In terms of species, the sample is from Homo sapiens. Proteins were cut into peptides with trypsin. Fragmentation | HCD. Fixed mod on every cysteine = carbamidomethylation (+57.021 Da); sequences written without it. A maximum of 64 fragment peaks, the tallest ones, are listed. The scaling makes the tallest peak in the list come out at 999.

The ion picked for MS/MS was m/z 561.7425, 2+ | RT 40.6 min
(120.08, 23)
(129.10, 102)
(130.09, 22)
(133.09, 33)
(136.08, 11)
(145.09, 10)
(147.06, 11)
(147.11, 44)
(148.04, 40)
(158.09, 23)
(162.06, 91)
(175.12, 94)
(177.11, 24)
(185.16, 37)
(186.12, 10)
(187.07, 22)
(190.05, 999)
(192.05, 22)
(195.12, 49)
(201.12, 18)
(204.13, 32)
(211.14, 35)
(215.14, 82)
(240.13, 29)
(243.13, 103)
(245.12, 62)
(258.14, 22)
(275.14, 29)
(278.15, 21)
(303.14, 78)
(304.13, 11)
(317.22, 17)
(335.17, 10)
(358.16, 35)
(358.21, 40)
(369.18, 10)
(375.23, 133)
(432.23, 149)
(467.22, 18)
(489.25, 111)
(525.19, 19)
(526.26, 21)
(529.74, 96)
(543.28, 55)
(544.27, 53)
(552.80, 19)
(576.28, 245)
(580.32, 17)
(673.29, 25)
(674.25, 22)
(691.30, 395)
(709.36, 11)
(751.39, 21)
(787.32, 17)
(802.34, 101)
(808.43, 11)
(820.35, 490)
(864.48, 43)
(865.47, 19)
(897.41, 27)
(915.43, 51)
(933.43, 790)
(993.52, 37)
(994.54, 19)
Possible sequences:
  [Acetyl]-M[Oxidation]IEDSGPGMK, probability 0.99
Modified residues: acetylation on the N-terminus and oxidation on M1
Molecular formula: C45H75N11O18S2
Theoretical neutral mass: 1121.4733 Da
Mass error: -2.5 ppm
Protein match: Vacuolar protein sorting-associated protein 45 (VPS45, Q9NRW7)
Protein's organism: Homo sapiens
Explained peaks:
(120.08, 23) [?]
(129.10, 102) [y1-H2O]
(130.09, 22) [y1-NH3]
(133.09, 33) [?]
(136.08, 11) [?]
(145.09, 10) [?]
(147.06, 11) [?]
(147.11, 44) [y1]
(148.04, 40) [?]
(158.09, 23) [?]
(162.06, 91) [a1]
(175.12, 94) [?]
(177.11, 24) [?]
(185.16, 37) [?]
(186.12, 10) [?]
(187.07, 22) [?]
(190.05, 999) [b1]
(192.05, 22) [?]
(195.12, 49) [?]
(201.12, 18) [?]
(204.13, 32) [?]
(211.14, 35) [?]
(215.14, 82) [IE-CO internal]
(240.13, 29) [?]
(243.13, 103) [IE internal]
(245.12, 62) [?]
(258.14, 22) [?]
(275.14, 29) [a2]
(278.15, 21) [y2]
(303.14, 78) [b2]
(304.13, 11) [?]
(317.22, 17) [?]
(335.17, 10) [y3]
(358.16, 35) [IED internal]
(358.21, 40) [?]
(369.18, 10) [?]
(375.23, 133) [?]
(432.23, 149) [y4]
(467.22, 18) [y9++]
(489.25, 111) [y5]
(525.19, 19) [?]
(526.26, 21) [?]
(529.74, 96) [p-CH4SO++]
(543.28, 55) [?]
(544.27, 53) [?]
(552.80, 19) [?]
(576.28, 245) [y6]
(580.32, 17) [?]
(673.29, 25) [y7-H2O]
(674.25, 22) [?]
(691.30, 395) [y7]
(709.36, 11) [?]
(751.39, 21) [?]
(787.32, 17) [?]
(802.34, 101) [y8-H2O]
(808.43, 11) [?]
(820.35, 490) [y8]
(864.48, 43) [?]
(865.47, 19) [?]
(897.41, 27) [?]
(915.43, 51) [y9-H2O]
(933.43, 790) [y9]
(993.52, 37) [?]
(994.54, 19) [?]